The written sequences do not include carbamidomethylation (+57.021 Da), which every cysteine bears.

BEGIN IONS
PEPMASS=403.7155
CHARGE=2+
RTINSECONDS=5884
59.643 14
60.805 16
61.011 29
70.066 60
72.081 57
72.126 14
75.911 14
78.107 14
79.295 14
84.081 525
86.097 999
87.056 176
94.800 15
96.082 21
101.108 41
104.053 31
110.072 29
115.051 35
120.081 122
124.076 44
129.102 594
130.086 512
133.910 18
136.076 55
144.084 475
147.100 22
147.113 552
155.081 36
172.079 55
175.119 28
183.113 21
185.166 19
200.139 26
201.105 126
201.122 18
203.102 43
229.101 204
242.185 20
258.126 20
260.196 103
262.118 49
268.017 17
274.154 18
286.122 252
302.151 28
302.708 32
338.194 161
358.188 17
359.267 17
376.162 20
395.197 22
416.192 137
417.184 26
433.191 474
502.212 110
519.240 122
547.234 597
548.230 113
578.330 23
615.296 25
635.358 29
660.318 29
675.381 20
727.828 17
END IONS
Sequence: NFGGGNIK [70%]
Neutral mass: 805.416 Da
Matched peaks: 86.097 imm(L/I), 547.234 b6, 129.102 y1-H2O, 147.113 y1, 84.081 imm(K-NH3), 130.086 y1-NH3, 433.191 b5, 87.056 a1, 120.081 imm(F), 260.196 y2, 262.118 b2, 101.108 imm(K), 115.051 internal-GG, 660.318 b7, 395.197 precursor-NH3 2+, 376.162 b4, 242.185 y2-H2O

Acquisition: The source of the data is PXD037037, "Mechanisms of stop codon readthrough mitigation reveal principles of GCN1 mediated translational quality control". Species in the dataset: Caenorhabditis elegans and Homo sapiens. Proteins were proteolysed with trypsin. Spectra were recorded on Q Exactive HF using HCD fragmentation.